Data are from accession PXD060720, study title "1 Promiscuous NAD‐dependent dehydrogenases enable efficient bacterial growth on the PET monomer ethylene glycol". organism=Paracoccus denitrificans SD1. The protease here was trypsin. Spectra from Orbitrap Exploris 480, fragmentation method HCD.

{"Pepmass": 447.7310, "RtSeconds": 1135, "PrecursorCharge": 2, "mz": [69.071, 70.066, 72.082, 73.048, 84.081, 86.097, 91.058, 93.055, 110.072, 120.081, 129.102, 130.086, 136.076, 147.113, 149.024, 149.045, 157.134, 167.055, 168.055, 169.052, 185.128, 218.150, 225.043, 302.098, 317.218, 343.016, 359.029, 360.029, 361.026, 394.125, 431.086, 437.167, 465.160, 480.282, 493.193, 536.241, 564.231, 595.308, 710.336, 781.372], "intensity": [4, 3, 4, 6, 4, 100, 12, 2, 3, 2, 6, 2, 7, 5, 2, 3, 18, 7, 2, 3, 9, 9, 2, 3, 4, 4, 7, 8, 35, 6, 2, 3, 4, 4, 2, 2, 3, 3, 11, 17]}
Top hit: IADDYVAK - 99%
Mods: none
Molecular formula: C40H63N9O14
Calculated mass: 893.4494 Da
Precursor error: -2.2 ppm
Intensity explained: 65%
Backbone bonds with an ion: 7 of 7
Protein: Aldehyde dehydrogenase (Pden_0180, A1AYF2)
Location: 296-303
Taxon: Paracoccus denitrificans
Ion assignments:
* 72.08 = immonium V
* 84.08 = immonium K-NH3
* 86.10 = immonium L/I
* 129.10 = y1-H2O
* 130.09 = y1-NH3
* 136.08 = immonium Y
* 147.11 = y1
* 157.13 = a2
* 185.13 = b2
* 218.15 = y2
* 302.10 = ADD internal
* 317.22 = y3
* 394.13 = DDY internal
* 465.16 = ADDY internal
* 480.28 = y4
* 493.19 = DDYV internal
* 595.31 = y5
* 710.34 = y6
* 781.37 = y7